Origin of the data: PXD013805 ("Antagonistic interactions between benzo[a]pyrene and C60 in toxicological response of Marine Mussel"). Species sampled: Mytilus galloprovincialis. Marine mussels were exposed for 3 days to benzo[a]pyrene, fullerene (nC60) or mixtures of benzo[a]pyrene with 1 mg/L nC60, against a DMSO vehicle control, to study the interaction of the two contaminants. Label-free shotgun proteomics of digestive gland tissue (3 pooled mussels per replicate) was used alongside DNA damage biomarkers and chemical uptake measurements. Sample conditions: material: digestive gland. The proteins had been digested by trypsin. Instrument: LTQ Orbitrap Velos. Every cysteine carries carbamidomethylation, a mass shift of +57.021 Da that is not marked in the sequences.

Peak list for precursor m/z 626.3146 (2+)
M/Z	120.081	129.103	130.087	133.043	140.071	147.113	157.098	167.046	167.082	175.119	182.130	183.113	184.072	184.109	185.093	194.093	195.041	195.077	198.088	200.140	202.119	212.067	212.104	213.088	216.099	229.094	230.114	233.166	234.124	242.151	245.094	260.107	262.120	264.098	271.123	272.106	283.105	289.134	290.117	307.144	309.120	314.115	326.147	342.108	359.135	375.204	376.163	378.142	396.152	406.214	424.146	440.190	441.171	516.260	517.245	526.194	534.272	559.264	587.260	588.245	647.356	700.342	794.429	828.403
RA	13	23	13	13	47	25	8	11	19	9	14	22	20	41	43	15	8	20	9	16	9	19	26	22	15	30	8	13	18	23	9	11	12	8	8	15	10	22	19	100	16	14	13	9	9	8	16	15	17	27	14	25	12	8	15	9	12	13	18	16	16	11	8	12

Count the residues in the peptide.
Residues: 10.

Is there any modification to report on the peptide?
None.

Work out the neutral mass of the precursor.
From (m/z − 1.00728) × 2 we get 1250.615 Da.

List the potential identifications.
1) QTNNFLQVCK (confidence 99%)

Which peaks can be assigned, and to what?
307.144 (y2), 406.214 (y3), 212.104 (b2-H2O), 147.113 (y1), 440.190 (b4-H2O), 129.103 (y1-H2O), 289.134 (y2-H2O), 213.088 (b2-NH3), 290.117 (y2-NH3), 587.260 (b5-H2O), 647.356 (y5), 376.163 (int NNF), 588.245 (b5-NH3), 517.245 (y4-NH3), 326.147 (b3-H2O), 120.081 (Imm-F), 133.043 (Imm-C(cam)), 130.087 (y1-NH3), 828.403 (b7-H2O), 534.272 (y4), 441.171 (b4-NH3), 700.342 (b6-H2O), 202.119 (a2), 375.204 (int NFL), 516.260 (y4-H2O), 230.114 (b2), 794.429 (y6)